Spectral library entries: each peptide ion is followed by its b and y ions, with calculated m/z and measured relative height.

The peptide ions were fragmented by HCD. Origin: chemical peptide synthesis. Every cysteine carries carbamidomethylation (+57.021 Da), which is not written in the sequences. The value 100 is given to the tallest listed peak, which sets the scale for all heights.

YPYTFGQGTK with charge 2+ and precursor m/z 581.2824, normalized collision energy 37
```text
147.113 , 12 = y1
248.160 , 7 = y2
261.123 , 48 = b2
305.182 , 25 = y3
424.187 , 3 = b3
433.241 , 9 = y4
490.262 , 45 = y5
499.751 , 23 = y9 2+
525.234 , 2 = b4
637.330 , 50 = y6
738.378 , 100 = y7
901.441 , 77 = y8
998.494 , 21 = y9
```

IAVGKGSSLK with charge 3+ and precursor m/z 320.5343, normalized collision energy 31
```text
147.113 , 32 = y1
185.128 , 15 = b2
260.197 , 6 = y2
310.192 , 7 = y6 2+
338.703 , 32 = y7 2+
347.229 , 9 = y3
388.237 , 23 = y8 2+
423.756 , 8 = y9 2+
434.261 , 7 = y4
491.282 , 63 = y5
619.377 , 13 = y6
676.399 , 100 = y7
775.467 , 3 = y8
```

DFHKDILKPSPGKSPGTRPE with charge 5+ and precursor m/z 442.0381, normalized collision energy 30
```text
148.060 , 12 = y1
245.113 , 13 = y2
263.103 , 4 = b2
264.632 , 6 = b4 2+
322.145 , 15 = b5 2+
328.672 , 81 = y6 2+
342.517 , 25 = y10 3+
365.538 , 4 = b9 3+
372.188 , 13 = y7 2+
378.687 , 8 = b6 2+
394.549 , 6 = b10 3+
400.162 , 15 = b3
401.214 , 10 = y3
403.879 , 17 = y12 3+
435.229 , 31 = b7 2+
436.235 , 13 = y8 2+
446.577 , 4 = y13 3+
464.746 , 15 = y9 2+
484.272 , 10 = y14 3+
488.605 , 6 = b13 3+
499.277 , 13 = b8 2+
502.262 , 29 = y4
513.272 , 100 = y10 2+
517.616 , 6 = b14 3+
521.967 , 10 = y15 3+
528.257 , 6 = b4
556.788 , 21 = y11 2+
559.283 , 58 = y5
591.319 , 12 = b10 2+
603.007 , 4 = y17 3+
605.315 , 42 = y12 2+
643.283 , 12 = b5
656.336 , 65 = y6
668.356 , 8 = b12 2+
669.362 , 6 = y13 2+
725.904 , 2 = y14 2+
743.368 , 25 = y7
756.367 , 8 = b6
869.452 , 12 = b7
928.485 , 2 = y9
```

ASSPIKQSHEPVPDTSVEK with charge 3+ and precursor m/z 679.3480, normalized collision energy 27
```text
147.113 , 4 = y1
159.076 , 3 = b2
276.155 , 4 = y2
388.195 , 10 = y7 2+
456.245 , 1 = b5
462.256 , 1 = y4
468.749 , 21 = b9 2+
486.256 , 15 = y9 2+
533.270 , 100 = b10 2+
550.777 , 2 = y10 2+
563.304 , 10 = y5
581.796 , 10 = b11 2+
619.307 , 2 = y11 2+
631.330 , 24 = b12 2+
662.823 , 1 = y12 2+
678.330 , 2 = y6
712.399 , 1 = b7
726.852 , 2 = y13 2+
737.370 , 8 = b14 2+
775.383 , 57 = y7
790.899 , 4 = y14 2+
799.431 , 4 = b8
831.410 , 3 = b16 2+
847.441 , 3 = y15 2+
874.452 , 3 = y8
880.944 , 2 = b17 2+
895.968 , 20 = y16 2+
936.490 , 6 = b9
939.484 , 7 = y17 2+
945.466 , 4 = b18 2+
971.504 , 73 = y9
1065.532 , 15 = b10
1100.547 , 5 = y10
1261.654 , 2 = b12
```

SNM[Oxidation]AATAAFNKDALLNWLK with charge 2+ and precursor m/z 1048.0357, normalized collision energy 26
```text
147.113 , 50 = y1
260.197 , 25 = y2
349.118 , 25 = b3
420.155 , 25 = b4
446.276 , 62 = y3
491.192 , 25 = b5
560.319 , 62 = y4
592.240 , 25 = b6
663.277 , 25 = b7
673.403 , 50 = y5
711.838 , 12 = b14 2+
734.314 , 25 = b8
768.380 , 25 = b15 2+
786.487 , 25 = y6
802.943 , 25 = y14 2+
825.401 , 62 = b16 2+
857.524 , 50 = y7
873.981 , 25 = y16 2+
881.382 , 12 = b9
918.441 , 75 = b17 2+
947.498 , 25 = y17 2+
972.551 , 50 = y8
974.983 , 50 = b18 2+
1100.646 , 25 = y9
1214.689 , 50 = y10
1238.547 , 25 = b12
1361.758 , 75 = y11
1422.668 , 25 = b14
1432.795 , 100 = y12
1503.832 , 50 = y13
1604.880 , 50 = y14
```

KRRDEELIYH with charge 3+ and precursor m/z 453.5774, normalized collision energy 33
```text
156.077 , 100 = y1
221.156 , 1 = b3 2+
278.669 , 11 = b4 2+
319.140 , 10 = y2
343.191 , 5 = b5 2+
407.712 , 19 = b6 2+
432.224 , 1 = y3
464.254 , 29 = b7 2+
520.796 , 30 = b8 2+
602.328 , 19 = b9 2+
```

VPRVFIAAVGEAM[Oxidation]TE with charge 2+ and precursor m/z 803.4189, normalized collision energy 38
```text
148.060 , 51 = y1
197.128 , 9 = b2
249.108 , 34 = y2
353.230 , 13 = b3
392.247 , 9 = b7 2+
396.144 , 13 = y3
427.766 , 18 = b8 2+
452.298 , 7 = b4
477.300 , 6 = b9 2+
505.811 , 5 = b10 2+
599.366 , 19 = b5
712.450 , 19 = b6
783.488 , 37 = b7
854.525 , 100 = b8
953.593 , 42 = b9
1010.615 , 29 = b10
1139.657 , 67 = b11
1210.694 , 19 = b12
```

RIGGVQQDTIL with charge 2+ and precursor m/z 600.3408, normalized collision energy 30
```text
132.102 , 16 = y1
242.156 , 1 = b5 2+
245.186 , 32 = y2
270.192 , 8 = b2
306.185 , 15 = b6 2+
327.214 , 4 = b3
346.234 , 2 = y3
370.214 , 15 = b7 2+
384.235 , 4 = b4
427.728 , 20 = b8 2+
478.251 , 100 = b9 2+
483.304 , 45 = b5
534.793 , 4 = b10 2+
589.319 , 1 = y5
611.362 , 58 = b6
739.421 , 22 = b7
854.448 , 34 = b8
955.496 , 89 = b9
1068.580 , 15 = b10
```

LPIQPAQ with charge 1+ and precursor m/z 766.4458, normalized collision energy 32
```text
147.076 , 31 = y1
211.144 , 45 = b2
218.114 , 31 = y2
315.166 , 100 = y3
324.228 , 24 = b3
443.225 , 16 = y4
452.287 , 95 = b4
549.340 , 3 = b5
620.377 , 12 = b6
653.362 , 12 = y6
```